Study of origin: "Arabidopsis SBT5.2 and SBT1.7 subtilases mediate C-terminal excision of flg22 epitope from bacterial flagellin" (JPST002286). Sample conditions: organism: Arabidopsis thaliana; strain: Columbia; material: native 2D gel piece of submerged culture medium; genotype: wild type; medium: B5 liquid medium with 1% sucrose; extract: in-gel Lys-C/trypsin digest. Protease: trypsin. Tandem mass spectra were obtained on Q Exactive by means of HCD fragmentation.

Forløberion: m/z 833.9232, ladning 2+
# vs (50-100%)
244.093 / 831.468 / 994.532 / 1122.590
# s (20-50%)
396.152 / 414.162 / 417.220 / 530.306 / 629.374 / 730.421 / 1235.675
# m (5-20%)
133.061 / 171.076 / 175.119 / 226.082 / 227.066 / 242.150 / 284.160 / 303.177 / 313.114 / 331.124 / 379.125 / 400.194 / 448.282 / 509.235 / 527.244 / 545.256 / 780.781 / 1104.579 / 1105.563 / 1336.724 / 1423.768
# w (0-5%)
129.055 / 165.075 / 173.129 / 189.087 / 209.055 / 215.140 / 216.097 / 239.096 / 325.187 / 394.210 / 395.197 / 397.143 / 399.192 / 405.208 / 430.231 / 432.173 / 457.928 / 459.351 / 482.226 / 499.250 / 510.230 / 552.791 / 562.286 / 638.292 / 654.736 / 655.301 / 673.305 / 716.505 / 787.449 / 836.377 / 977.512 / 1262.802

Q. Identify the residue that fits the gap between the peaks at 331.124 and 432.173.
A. They sit 101.049 apart, and that matches threonine (T) (residue mass 101.048).

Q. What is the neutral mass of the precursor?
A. From (m/z − 1.00728) × 2 we get 1665.832 Da.

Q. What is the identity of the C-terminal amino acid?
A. The residue is arginine (R).

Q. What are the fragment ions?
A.
mz,ion
175.12,y_1 +R
303.18,y_2 +Q
417.22,y_3 +N
530.31,y_4 +I
629.37,y_5 +V
730.42,y_6 +T
831.47,y_7 +T
994.53,y_8 +Y
1122.59,y_9 +Q
1235.68,y_10 +L
1336.72,y_11 +T
244.09,b_2 +DQ
331.12,b_3 +S
432.17,b_4 +T
545.26,b_5 +L
836.38,b_7 +QY
400.19,y_3-NH3
977.51,y_8-NH3
1104.58,y_9-H2O
1105.56,y_9-NH3
552.79,y_9-H2O++
226.08,b_2-H2O
227.07,b_2-NH3
313.11,b_3-H2O
414.16,b_4-H2O
527.24,b_5-H2O
655.30,b_6-H2O
216.10,a_2
171.08,int. ST-H2O
189.09,int. ST
215.14,int. TL
242.15,int. LQ
430.23,int. QSTL

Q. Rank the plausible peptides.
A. {"DQSTLQYTTVINQR": "firm"}

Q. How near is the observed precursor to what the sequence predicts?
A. The calculated value is m/z 833.9234, and the resulting error is -0.2 ppm.

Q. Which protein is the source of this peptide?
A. Peptidase A1 domain-containing protein (C24_LOCUS274, A0A5S9SDS5, Arabidopsis thaliana), residues 38 to 51 (shared; other genes: 2).

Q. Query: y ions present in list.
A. y1, y2, y3, y4, y5, y6, y7, y8, y9, y10 and y11.

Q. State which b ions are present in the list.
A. b2, b3, b4, b5 and b7.